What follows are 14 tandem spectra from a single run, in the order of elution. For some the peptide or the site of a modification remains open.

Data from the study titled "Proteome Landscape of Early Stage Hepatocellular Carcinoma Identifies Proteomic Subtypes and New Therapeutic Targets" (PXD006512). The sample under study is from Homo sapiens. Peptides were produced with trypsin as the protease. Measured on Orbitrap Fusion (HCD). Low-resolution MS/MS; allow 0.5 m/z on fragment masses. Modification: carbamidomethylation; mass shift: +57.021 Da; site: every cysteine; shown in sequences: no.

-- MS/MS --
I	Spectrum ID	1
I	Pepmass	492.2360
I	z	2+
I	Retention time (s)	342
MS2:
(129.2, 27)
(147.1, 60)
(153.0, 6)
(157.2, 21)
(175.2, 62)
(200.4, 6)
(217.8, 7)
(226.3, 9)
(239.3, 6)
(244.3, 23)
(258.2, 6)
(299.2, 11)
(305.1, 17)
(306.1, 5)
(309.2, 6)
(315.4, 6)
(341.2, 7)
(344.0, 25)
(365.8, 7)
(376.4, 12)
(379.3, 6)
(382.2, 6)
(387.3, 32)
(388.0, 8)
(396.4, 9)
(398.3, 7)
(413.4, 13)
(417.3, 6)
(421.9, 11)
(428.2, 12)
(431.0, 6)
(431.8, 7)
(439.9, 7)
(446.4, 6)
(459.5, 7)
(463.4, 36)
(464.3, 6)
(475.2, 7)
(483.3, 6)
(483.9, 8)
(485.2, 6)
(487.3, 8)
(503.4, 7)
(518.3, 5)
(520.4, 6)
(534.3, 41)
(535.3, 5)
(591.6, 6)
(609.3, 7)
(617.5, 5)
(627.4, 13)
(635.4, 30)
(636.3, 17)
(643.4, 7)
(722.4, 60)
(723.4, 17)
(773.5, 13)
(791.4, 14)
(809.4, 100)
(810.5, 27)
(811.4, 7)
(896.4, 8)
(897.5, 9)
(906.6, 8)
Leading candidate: SSSSTASASAK
Certainty: secure, 99%
Observed mass: 982.457 Da | Specificity: one end was not made by the enzyme | Stretches of unproven order: S9-K11
Peak identities:
129.2: y1-H2O
147.1: y1 or a2
157.2: b2-H2O
175.2: b2
244.3: b3-H2O
305.1: y3
376.4: y4
396.4: y9-H2O 2+
446.4: y5-NH3
463.4: y5
464.3: y5 13C
483.3: precursor-H2O 2+
503.4: b6-H2O
534.3: y6
535.3: y6 13C
635.4: y7
722.4: y8
723.4: y8 13C
791.4: y9-H2O
809.4: y9
810.5: y9 13C
896.4: y10

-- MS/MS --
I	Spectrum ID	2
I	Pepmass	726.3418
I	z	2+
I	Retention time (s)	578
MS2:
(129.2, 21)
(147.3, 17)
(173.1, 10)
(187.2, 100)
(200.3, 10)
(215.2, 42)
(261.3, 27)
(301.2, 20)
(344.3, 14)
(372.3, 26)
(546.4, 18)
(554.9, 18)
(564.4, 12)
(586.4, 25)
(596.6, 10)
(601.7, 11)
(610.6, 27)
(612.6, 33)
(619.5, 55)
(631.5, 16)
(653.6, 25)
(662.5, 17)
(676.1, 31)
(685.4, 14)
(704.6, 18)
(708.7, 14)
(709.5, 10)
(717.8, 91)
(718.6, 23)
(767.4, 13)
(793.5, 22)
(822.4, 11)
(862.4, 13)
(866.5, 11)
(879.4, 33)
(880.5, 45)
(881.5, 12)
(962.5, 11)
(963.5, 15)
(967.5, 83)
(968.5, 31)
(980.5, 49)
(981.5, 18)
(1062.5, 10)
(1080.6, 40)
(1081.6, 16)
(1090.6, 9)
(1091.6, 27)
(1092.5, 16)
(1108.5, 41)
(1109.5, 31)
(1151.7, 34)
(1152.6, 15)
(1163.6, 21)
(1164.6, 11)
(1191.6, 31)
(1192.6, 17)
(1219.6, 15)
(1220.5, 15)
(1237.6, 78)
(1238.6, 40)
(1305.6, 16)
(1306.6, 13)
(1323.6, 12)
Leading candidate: TLEQTGHVSSENK and a sodium ion in place of a proton (+21.982 Da), position not fixed by the fragments
Certainty: probable, 90%
Observed mass: 1450.669 Da
Peak identities:
129.2: y1-H2O
147.3: y1
187.2: a2
215.2: b2
261.3: y2
344.3: b3
554.9: y10 2+
586.4: y5
596.6: b11 2+
619.5: y11 2+
676.1: y12 2+
685.4: y6
717.8: precursor-H2O 2+
767.4: b7
822.4: y7
862.4: y8-NH3
866.5: b8
879.4: y8
962.5: y9-H2O
963.5: y9-NH3
980.5: y9
981.5: y9 13C
1090.6: y10-H2O
1091.6: y10-NH3
1092.5: y10-NH3 13C
1108.5: y10
1109.5: y10 13C
1163.6: a11
1191.6: b11
1192.6: b11 13C
1219.6: y11-H2O
1237.6: y11
1238.6: y11 13C
1305.6: b12
1306.6: b12 13C

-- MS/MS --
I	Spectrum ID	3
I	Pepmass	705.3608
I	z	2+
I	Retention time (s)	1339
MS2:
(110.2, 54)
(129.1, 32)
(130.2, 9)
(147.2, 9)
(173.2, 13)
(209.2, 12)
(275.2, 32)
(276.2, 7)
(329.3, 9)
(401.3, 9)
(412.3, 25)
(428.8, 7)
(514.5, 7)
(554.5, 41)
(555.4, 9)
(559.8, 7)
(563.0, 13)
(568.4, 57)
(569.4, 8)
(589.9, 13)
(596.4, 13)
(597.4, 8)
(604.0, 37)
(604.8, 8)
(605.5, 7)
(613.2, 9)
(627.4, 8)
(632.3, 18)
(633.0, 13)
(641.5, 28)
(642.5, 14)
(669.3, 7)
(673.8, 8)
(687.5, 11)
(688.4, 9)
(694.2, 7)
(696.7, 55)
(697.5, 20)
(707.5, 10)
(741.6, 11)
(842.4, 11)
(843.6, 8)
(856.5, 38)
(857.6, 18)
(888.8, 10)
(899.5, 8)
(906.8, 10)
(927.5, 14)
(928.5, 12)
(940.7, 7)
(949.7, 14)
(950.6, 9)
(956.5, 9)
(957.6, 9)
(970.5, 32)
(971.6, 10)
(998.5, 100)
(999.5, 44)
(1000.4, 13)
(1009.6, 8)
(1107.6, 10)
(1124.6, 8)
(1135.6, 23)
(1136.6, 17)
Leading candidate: REDLLNN(deam)AAHAGK
Certainty: secure, 99%
Observed mass: 1408.707 Da | Stretches of unproven order: R1-E2
Peak identities:
110.2: imm H
129.1: a1
147.2: y1
275.2: y3
401.3: b3
412.3: y4
428.8: b7 2+
514.5: b4
554.5: y6
555.4: y6 13C
563.0: y11 2+
568.4: b10 2+
604.0: b11 2+
627.4: b5
632.3: b12 2+
669.3: y7
696.7: precursor-H2O 2+
856.5: b7
857.6: b7 13C
899.5: a8
927.5: b8
998.5: b9
999.5: b9 13C
1009.6: y10
1107.6: y11-NH3 or a10
1124.6: y11
1135.6: b10
1136.6: b10 13C

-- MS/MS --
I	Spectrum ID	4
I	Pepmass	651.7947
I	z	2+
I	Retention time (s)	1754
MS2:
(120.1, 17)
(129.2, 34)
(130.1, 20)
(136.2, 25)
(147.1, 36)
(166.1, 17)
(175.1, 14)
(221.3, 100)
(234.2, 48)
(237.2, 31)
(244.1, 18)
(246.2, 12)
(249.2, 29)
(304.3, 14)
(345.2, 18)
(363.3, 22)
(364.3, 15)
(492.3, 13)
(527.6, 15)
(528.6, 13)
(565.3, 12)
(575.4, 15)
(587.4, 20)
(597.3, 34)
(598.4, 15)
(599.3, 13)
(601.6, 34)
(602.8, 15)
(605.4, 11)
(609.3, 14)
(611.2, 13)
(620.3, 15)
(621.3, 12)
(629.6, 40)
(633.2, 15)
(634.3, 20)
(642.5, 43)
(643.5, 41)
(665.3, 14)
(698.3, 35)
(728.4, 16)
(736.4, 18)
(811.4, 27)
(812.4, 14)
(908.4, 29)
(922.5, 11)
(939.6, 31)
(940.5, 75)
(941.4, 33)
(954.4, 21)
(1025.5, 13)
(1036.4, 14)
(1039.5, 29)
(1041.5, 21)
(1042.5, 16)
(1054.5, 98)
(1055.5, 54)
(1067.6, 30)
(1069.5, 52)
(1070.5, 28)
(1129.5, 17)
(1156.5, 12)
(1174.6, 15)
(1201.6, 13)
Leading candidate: TFDQLTPDESK, carrying a sodium ion in place of a proton (+21.982 Da) at an undetermined site
Certainty: probable, 90%
Observed mass: 1301.575 Da
Peak identities:
120.1: imm F
129.2: y1-H2O
147.1: y1
221.3: a2
234.2: y2
249.2: b2
345.2: y3-H2O
363.3: y3
492.3: b4
587.4: b5-H2O
597.3: y5
598.4: y5 13C
601.6: y10 2+
605.4: b5
642.5: precursor-H2O 2+
698.3: y6
811.4: y7
812.4: y7 13C
922.5: b8-H2O or y8-NH3
939.6: y8
940.5: b8
941.4: b8 13C
1054.5: y9
1055.5: y9 13C
1069.5: b9
1070.5: b9 13C
1156.5: b10
1201.6: y10

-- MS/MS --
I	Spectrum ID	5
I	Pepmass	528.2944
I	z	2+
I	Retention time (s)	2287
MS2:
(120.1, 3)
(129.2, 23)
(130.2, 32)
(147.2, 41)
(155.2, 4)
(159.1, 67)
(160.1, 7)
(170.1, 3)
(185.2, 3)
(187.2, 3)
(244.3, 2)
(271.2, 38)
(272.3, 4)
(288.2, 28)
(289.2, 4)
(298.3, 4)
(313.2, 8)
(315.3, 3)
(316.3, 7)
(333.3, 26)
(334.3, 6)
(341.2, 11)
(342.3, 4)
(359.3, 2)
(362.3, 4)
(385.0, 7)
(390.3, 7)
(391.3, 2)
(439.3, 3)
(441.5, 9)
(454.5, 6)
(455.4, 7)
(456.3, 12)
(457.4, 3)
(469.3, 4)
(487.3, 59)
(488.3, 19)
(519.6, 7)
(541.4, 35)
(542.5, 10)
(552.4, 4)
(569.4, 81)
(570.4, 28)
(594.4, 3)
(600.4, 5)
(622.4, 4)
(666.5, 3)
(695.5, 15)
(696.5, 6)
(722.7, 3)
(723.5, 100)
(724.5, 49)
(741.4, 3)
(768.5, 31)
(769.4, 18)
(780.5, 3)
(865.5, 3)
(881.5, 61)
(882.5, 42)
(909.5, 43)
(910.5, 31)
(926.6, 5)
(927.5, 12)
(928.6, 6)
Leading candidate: MRPALPGWK
Certainty: secure, 99%
Observed mass: 1054.574 Da | Specificity: one end was not made by the enzyme | Stretches of unproven order: M1-R2, P3-A4
Peak identities:
129.2: y1-H2O
130.2: y1-NH3
147.2: y1
159.1: imm W
244.3: y4 2+
271.2: b2-NH3
288.2: b2
315.3: y2-H2O
316.3: y2-NH3
333.3: y2
390.3: y3
391.3: y3 13C
439.3: b4-NH3
456.3: b4
457.4: b4 13C
469.3: y4-H2O
487.3: y4
488.3: y4 13C
552.4: b5-NH3
569.4: b5
570.4: b5 13C
600.4: y5
666.5: b6
695.5: a7
723.5: b7
724.5: b7 13C
768.5: y7
769.4: y7 13C
909.5: b8
910.5: b8 13C

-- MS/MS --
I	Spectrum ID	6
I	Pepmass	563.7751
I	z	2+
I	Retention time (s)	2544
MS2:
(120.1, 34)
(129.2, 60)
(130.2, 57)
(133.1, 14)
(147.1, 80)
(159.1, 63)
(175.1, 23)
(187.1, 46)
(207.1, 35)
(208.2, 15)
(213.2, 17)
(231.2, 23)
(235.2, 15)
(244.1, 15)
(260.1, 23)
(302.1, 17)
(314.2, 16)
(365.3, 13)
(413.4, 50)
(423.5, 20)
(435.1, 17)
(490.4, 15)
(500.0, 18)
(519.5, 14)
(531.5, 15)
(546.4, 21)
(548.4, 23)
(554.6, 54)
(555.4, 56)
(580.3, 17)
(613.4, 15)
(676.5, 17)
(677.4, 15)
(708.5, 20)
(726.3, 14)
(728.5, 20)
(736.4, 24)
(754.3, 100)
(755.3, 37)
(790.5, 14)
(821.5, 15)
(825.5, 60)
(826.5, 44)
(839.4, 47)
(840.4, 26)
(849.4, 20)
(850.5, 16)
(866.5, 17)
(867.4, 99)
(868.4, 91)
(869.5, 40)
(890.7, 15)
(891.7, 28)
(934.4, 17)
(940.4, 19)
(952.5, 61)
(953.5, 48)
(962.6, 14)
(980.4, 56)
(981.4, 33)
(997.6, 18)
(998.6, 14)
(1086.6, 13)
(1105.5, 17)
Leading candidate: EECALEIIK + a sodium ion in place of a proton (+21.982 Da) (site open)
Certainty: favoured, 65%
Other contenders: EEFANEFLK [outside chance, 15%]; none of these [outside chance, 20%]
Different peptides fit this precursor.
Observed mass: 1125.536 Da
Peak identities under the best match:
147.1: y1
231.2: a2
260.1: y2
554.6: precursor-H2O 2+
708.5: y6
726.3: a6
754.3: b6
755.3: b6 13C
849.4: b7-H2O
867.4: b7
868.4: y7
869.5: y7 13C
980.4: b8
981.4: b8 13C
997.6: y8
998.6: y8 13C

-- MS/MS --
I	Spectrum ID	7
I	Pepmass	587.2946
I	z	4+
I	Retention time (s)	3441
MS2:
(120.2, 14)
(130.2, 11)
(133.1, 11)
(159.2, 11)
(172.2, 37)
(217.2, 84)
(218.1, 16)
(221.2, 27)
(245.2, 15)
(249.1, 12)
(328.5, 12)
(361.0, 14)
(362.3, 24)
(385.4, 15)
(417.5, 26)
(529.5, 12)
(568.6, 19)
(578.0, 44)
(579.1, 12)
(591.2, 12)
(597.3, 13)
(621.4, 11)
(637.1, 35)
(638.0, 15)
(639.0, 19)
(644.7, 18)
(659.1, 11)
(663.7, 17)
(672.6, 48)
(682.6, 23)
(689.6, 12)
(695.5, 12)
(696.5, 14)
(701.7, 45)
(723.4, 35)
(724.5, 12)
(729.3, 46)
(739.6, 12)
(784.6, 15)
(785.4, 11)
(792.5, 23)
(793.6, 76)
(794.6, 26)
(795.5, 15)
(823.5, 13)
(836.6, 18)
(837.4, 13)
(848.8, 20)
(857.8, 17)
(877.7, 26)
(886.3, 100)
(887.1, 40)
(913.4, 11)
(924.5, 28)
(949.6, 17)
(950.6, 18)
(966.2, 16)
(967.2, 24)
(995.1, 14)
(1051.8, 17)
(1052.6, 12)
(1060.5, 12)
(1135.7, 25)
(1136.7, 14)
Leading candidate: MLGGGCGQELAHWIIHGRPEK
Certainty: secure, 99%
Observed mass: 2345.149 Da | Specificity: one end was not made by the enzyme | Stretches of unproven order: M1-L2, H16-K21
Peak identities:
159.2: imm W
217.2: a2
245.2: b2
362.3: y6 2+
591.2: y15 3+
597.3: b12-H2O 2+
637.1: y10 2+
672.6: y11 2+
682.6: y18 3+
701.7: y19 3+
723.4: y6
724.5: y6 13C
729.3: y12 2+
793.6: y13 2+
836.6: y7
857.8: y14 2+
886.3: y15 2+
949.6: y8
966.2: y16 2+
1051.8: y19 2+
1135.7: y9
1136.7: y9 13C

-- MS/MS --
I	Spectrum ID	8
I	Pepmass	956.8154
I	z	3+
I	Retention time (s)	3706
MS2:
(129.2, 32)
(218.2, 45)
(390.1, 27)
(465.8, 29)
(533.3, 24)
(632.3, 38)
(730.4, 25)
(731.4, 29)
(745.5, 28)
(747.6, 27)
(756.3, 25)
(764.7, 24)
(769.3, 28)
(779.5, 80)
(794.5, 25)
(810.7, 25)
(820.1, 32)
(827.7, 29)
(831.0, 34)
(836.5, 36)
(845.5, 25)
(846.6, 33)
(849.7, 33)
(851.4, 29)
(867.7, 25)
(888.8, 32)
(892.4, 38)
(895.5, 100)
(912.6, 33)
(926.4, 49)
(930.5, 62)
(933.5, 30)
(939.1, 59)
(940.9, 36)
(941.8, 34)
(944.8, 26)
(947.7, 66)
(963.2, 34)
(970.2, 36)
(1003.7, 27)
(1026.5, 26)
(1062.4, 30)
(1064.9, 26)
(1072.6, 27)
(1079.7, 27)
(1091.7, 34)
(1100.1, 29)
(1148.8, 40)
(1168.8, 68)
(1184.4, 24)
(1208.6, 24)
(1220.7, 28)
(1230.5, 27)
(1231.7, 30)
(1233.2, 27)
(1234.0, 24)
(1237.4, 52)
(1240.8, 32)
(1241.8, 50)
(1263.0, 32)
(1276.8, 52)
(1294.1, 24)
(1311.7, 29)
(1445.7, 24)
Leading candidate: unknown
Observed mass: 2867.424 Da

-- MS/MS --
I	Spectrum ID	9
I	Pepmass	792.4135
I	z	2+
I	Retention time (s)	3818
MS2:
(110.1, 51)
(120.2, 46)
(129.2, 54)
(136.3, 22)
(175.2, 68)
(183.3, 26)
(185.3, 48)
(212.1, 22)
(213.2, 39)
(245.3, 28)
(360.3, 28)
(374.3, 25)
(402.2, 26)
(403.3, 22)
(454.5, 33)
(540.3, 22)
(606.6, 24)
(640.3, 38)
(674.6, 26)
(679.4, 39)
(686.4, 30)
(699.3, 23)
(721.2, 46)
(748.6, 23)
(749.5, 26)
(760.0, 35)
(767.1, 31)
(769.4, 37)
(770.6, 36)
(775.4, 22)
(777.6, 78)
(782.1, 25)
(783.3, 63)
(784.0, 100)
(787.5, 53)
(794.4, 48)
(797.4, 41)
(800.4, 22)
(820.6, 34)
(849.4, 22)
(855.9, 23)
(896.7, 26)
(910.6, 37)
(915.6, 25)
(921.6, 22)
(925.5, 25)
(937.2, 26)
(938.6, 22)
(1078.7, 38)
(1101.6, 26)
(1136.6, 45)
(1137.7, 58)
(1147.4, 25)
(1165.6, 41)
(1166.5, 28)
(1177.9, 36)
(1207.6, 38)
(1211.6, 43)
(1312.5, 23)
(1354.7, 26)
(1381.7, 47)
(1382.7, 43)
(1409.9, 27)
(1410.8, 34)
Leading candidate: VLFASQEIPASPFR, carrying a sodium ion in place of a proton (+21.982 Da) at an undetermined site
Certainty: probable, 90%
Observed mass: 1582.812 Da
Peak identities:
120.2: imm F
175.2: y1
185.3: a2
213.2: b2
360.3: b3
402.2: y3-NH3
674.6: y6
686.4: y12 2+
783.3: precursor-H2O 2+
787.5: y7
797.4: b7
910.6: b8
938.6: y8
1078.7: b10
1165.6: b11
1166.5: b11 13C
1354.7: y12-NH3
1409.9: b13

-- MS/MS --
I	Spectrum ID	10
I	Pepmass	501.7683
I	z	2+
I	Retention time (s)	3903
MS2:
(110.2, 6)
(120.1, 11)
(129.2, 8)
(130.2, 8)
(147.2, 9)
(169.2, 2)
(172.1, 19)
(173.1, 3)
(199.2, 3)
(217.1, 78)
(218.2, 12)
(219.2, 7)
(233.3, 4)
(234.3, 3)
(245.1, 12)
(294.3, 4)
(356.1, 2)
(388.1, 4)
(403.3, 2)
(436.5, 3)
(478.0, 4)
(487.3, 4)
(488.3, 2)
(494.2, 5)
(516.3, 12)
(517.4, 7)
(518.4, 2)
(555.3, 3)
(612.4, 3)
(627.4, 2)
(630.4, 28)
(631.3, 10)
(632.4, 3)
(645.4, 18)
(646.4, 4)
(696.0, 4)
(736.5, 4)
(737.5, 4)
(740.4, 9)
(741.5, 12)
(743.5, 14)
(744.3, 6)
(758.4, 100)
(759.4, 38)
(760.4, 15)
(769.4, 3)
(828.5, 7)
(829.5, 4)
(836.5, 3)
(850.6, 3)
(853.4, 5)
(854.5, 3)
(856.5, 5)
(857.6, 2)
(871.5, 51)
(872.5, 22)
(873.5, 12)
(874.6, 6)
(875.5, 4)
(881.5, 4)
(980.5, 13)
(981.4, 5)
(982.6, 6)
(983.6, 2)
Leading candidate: not identified
Observed mass: 1001.522 Da

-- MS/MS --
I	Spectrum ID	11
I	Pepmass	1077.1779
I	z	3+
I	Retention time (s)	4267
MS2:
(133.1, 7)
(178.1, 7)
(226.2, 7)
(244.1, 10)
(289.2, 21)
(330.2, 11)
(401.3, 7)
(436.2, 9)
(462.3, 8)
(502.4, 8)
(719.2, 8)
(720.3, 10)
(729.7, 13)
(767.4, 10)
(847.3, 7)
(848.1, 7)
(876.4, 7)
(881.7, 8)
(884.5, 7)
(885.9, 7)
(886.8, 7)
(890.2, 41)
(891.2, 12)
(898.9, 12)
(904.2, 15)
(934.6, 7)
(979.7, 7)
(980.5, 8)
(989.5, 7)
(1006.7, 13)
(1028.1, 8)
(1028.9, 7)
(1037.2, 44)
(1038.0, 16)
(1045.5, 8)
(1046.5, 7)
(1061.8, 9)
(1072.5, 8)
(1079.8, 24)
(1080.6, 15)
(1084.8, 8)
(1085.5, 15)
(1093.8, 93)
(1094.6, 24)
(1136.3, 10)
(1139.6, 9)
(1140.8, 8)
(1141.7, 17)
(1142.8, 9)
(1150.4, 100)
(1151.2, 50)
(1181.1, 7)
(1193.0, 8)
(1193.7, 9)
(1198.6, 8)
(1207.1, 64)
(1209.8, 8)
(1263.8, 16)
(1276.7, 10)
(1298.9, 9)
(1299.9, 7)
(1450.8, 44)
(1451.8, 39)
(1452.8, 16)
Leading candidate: CQFGLAQECLHHAQDYGGLLLLATASGNAN
Certainty: uncertain, 60%
Other contenders: none of these [uncertain, 40%]
Observed mass: 3228.512 Da
Peak identities:
289.2: b2
436.2: b3
462.3: y5
729.7: b19 3+
767.4: b20 3+
1028.1: b18-H2O 2+
1037.2: b18 2+
1093.8: b19 2+
1139.6: y12-H2O or y22-H2O 2+
1150.4: b20 2+
1298.9: b23 2+

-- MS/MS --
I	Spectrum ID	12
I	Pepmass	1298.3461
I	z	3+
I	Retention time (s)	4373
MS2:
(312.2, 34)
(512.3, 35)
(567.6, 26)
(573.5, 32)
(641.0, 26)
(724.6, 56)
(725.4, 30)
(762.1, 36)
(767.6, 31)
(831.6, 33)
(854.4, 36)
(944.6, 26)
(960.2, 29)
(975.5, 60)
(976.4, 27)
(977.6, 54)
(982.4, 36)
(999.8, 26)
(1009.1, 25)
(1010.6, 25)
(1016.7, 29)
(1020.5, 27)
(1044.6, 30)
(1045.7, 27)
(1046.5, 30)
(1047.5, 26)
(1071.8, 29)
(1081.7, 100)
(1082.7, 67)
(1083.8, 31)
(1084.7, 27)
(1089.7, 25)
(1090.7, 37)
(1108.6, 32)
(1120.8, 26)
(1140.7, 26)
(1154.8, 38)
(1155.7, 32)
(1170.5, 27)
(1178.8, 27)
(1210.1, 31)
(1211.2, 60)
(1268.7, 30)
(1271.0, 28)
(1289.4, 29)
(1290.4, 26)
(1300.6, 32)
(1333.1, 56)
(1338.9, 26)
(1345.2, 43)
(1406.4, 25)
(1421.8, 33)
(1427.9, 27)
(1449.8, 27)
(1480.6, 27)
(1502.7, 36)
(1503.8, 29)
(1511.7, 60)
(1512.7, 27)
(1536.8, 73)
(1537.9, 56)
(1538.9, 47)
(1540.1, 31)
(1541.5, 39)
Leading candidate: KDHSVSLSPSLFKPEEFTPLDPTQEPIFPPELLR with an M+2 precursor
Certainty: probable, 90%
Observed mass: 3892.016 Da (M+2 peak) | Stretches of unproven order: K1-L7, P9-F17, T18-D21, P22-T23, Q24-E25, P26-F28, P29-R34
Peak identities:
724.6: y6
767.6: b7
854.4: b8
982.4: y17 2+
1010.6: a10
1020.5: b10-H2O
1046.5: y18-H2O 2+
1081.7: y9
1082.7: y9 13C
1338.9: y11
1536.8: y13
1537.9: y13 13C

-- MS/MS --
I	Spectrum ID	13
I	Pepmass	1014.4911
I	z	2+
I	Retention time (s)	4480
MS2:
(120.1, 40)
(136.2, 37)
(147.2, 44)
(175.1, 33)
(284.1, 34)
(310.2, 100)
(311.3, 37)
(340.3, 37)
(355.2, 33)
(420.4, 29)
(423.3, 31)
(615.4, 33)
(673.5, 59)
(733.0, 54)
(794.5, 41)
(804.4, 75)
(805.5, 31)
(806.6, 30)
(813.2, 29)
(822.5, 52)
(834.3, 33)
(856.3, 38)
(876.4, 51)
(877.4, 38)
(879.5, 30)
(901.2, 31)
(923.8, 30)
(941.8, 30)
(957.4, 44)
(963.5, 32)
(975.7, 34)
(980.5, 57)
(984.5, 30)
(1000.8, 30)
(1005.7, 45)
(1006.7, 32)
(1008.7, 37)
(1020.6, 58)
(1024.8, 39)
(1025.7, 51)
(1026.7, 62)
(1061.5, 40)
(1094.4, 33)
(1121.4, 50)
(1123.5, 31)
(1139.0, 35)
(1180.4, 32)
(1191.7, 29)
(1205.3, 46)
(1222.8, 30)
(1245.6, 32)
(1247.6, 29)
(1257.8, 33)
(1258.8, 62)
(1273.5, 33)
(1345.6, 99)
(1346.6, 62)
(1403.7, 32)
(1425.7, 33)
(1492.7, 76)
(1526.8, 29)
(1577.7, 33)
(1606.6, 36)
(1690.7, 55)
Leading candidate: NGPVEGAFSVYSDFLLYK plus a sodium ion in place of a proton (+21.982 Da), site not determined
Certainty: uncertain, 40%
Other contenders: none of these [uncertain, 60%]
Observed mass: 2026.968 Da
Peak identities:
120.1: imm F
136.2: imm Y
147.2: y1
310.2: y2
423.3: y3
957.4: y17 2+
1005.7: precursor-H2O 2+
1121.4: b11
1191.7: b12-NH3
1345.6: b13
1346.6: b13 13C
1403.7: y11
1492.7: b14

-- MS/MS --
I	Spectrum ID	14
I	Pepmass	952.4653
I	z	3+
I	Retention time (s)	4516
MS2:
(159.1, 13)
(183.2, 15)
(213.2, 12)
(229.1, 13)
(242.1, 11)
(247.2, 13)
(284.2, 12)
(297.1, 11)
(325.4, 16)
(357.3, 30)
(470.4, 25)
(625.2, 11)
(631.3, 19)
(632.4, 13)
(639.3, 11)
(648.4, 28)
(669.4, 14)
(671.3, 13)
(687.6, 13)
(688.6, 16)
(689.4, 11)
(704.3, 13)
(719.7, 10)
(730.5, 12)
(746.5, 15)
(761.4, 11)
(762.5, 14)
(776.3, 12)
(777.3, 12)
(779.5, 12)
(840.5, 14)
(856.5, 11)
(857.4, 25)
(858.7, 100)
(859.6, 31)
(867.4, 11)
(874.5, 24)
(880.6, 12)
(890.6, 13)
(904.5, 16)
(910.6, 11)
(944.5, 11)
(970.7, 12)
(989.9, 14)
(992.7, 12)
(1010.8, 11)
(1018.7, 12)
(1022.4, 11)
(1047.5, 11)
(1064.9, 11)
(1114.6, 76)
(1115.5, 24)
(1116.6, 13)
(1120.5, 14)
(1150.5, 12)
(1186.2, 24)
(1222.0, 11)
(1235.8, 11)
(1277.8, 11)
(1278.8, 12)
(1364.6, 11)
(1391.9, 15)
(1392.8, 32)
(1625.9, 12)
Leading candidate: QEFGWLIPM(ox)QLMSYPLSEGQLDQK with an M+1 precursor
Certainty: uncertain, 50%
Other contenders: QEFGWLIPMQLM(ox)SYPLSEGQLDQK with an M+1 precursor [uncertain, 40%]
Too few site-determining ions to place the modification firmly.
Observed mass: 2854.374 Da (M+1 peak)
Peak identities under the best match:
159.1: imm W
631.3: y5 or b5-NH3
648.4: b5
761.4: b6
856.5: b7-H2O
857.4: b7-NH3
874.5: b7
904.5: y8
910.6: b15-H2O 2+
1047.5: y18 2+
1114.6: y10
1115.5: y10 13C
1277.8: y11
1364.6: y12